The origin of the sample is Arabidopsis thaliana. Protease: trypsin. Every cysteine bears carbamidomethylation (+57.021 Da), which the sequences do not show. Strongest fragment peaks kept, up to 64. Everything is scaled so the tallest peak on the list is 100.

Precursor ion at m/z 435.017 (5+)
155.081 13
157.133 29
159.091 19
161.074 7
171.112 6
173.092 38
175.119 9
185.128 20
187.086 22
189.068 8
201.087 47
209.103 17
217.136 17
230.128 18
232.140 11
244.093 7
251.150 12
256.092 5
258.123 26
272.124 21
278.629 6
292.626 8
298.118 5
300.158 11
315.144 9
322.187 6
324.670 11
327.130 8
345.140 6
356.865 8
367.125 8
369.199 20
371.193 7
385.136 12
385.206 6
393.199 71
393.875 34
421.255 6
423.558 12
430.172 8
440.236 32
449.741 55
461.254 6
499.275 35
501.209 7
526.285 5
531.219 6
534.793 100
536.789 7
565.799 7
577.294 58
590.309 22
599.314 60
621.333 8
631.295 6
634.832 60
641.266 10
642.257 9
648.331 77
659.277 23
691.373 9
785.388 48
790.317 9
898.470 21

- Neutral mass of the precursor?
  By the relation M = (m/z − 1.00728) × 5, M is 2170.049 Da.

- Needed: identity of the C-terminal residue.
  That is arginine (R).

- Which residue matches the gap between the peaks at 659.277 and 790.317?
  The two peaks differ by 131.040; this matches methionine (M), residue mass 131.040.

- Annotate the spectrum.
  175.119 -> y1, 232.140 -> y2, 369.199 -> y3, 440.236 -> y4, 577.294 -> y5, 648.331 -> y6, 324.670 -> y6²⁺, 785.388 -> y7, 393.199 -> y7²⁺, 898.470 -> y8, 449.741 -> y8²⁺, 499.275 -> y9²⁺, 534.793 -> y10²⁺, 356.865 -> y10³⁺, 599.314 -> y11²⁺, 634.832 -> y12²⁺, 423.558 -> y12³⁺, 691.373 -> y13²⁺, 461.254 -> y13³⁺, 258.123 -> b2, 501.209 -> b4, 659.277 -> b6, 790.317 -> b7, 526.285 -> y10-NH3²⁺, 590.309 -> y11-H2O²⁺, 641.266 -> b6-H2O, 642.257 -> b6-NH3, 230.128 -> a2, 157.133 -> internal LA-CO, 161.074 -> internal GM-CO, 171.112 -> internal AV, 173.092 -> internal AE-CO, 185.128 -> internal LA, 189.068 -> internal GM, 201.087 -> internal AE, 209.103 -> internal HA, 244.093 -> internal QD, 251.150 -> internal LH, 272.124 -> internal AEA, 300.158 -> internal EAV, 315.144 -> internal WQ, 322.187 -> internal LHA, 327.130 -> internal QDT-H2O, 345.140 -> internal QDT, 371.193 -> internal AEAV, 385.206 -> internal LAEA, 421.255 -> internal AVLH, 430.172 -> internal WQD, 531.219 -> internal WQDT, 159.091 -> imm(W)

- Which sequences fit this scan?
  1. AWQDTGMLAEAVLHAHAHGR (99%)

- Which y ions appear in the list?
  y1, y2, y3, y4, y5, y6, y7, y8, y9, y10, y11, y12 and y13.

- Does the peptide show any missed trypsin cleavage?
  Zero missed sites.